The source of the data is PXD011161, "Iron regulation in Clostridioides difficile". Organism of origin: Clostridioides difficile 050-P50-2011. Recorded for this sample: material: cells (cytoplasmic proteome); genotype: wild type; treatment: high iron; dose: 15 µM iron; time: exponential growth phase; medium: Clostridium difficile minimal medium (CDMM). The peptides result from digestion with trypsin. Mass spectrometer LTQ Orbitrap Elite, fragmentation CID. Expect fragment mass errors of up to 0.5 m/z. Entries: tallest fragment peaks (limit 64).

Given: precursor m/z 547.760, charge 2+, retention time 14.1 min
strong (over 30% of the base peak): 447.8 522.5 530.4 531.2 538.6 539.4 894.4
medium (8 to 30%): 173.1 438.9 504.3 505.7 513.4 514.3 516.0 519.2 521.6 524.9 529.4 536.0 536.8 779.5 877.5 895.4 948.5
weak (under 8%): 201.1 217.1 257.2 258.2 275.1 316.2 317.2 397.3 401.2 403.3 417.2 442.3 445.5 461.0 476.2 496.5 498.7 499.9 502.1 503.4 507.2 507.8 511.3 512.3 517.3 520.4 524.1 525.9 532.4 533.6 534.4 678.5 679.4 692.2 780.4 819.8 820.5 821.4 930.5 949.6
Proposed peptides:
* SLDTM(ox)QQQK	99%
Monoisotopic mass: 1093.5074 Da | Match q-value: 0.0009 | Neutral mass: 1093.505 Da | Residues the ladder does not order: M5-Q6
Annotated peaks: 173.1 = a2, 201.1 = b2, 275.1 = y2, 316.2 = b3, 403.3 = y3, 417.2 = b4, 438.9 = y7-H2O++, 447.8 = y7++, 504.3 = y8++, 538.6 = prec-H2O++, 678.5 = y5, 692.2 = b6, 779.5 = y6, 780.4 = y6 isotope, 820.5 = b7, 821.4 = b7 isotope, 877.5 = y7-NH3, 894.4 = y7, 895.4 = y7 isotope, 930.5 = b8-H2O, 948.5 = b8, 949.6 = b8 isotope